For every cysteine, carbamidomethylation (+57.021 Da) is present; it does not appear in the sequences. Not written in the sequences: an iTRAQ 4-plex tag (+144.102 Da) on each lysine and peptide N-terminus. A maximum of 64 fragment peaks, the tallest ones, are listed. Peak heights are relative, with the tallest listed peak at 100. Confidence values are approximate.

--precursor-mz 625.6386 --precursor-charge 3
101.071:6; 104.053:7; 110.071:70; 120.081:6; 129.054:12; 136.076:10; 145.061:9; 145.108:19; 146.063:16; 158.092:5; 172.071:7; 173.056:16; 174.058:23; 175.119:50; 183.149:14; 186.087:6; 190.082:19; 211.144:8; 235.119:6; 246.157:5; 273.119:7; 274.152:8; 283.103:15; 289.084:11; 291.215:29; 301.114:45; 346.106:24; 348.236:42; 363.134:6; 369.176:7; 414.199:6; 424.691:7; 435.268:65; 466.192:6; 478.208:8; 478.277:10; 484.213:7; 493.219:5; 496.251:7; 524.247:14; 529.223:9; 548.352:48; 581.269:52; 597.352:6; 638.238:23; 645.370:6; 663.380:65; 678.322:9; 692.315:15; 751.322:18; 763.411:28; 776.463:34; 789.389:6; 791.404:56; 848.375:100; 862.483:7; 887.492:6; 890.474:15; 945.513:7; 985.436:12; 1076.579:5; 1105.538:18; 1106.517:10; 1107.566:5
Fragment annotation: 175.119 (y1+); 478.208 (y4+); 638.238 (y5+); 751.322 (y6+); 848.375 (y7+); 424.691 (y7++); 985.436 (y8+); 493.219 (y8++); 274.152 (b1+); 524.247 (b3+); 581.269 (b4+); 678.322 (b5+); 791.404 (b6+); 890.474 (b7+); 158.092 (y1-NH3+); 273.119 (y2-NH3+); 484.213 (y8-H2O++); 246.157 (a1+); 496.251 (a3+); 763.411 (a6+); 862.483 (a7+); 183.149 (int PL-CO); 211.144 (int PL); 235.119 (int HP); 104.053 (immonium M); 110.071 (immonium H); 136.076 (immonium Y); 145.108 (cleaved tag)
Proposed sequence: ESYGPLVHPLCGMDR, confident, 99%
Bond coverage: 11 of 14
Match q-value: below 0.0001
Species: Mus musculus
Observed mass: 1873.894 Da

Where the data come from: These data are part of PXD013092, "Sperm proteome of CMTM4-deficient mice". Sampled organism(s): Mus musculus. Experimental condition: material: sperm; itraq mix: Cmtm4 knockout and wild type. The sample was digested using trypsin. Mass spectrometer: Q Exactive.